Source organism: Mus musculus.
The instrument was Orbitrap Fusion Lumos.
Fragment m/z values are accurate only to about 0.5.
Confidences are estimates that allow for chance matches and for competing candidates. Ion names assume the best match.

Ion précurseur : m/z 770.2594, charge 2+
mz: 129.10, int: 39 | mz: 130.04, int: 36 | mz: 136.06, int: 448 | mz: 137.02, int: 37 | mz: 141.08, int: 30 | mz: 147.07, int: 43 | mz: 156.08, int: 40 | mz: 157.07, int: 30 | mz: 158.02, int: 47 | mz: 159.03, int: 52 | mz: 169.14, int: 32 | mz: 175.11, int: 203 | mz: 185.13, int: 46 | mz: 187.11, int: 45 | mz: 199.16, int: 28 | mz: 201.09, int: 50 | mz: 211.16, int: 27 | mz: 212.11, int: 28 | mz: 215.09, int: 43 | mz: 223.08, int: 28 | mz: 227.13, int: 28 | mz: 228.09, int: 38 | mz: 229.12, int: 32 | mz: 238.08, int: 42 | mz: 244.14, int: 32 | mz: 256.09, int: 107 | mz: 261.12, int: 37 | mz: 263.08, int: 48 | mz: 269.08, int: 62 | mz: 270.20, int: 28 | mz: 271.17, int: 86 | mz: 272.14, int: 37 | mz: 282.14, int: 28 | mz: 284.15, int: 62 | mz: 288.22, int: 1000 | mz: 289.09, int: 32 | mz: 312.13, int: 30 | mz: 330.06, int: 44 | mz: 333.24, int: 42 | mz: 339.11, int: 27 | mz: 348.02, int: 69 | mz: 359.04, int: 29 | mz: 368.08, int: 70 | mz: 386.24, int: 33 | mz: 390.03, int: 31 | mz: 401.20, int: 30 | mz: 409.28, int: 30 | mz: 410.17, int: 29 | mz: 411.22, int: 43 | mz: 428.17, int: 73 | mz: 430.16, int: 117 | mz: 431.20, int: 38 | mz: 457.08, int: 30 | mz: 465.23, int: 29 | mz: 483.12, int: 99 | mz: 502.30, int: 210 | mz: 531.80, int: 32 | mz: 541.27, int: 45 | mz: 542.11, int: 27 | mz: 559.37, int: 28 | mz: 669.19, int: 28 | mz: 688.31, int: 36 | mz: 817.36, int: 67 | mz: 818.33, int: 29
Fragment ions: none
Best candidate: none found
Precursor neutral mass: 1538.504 Da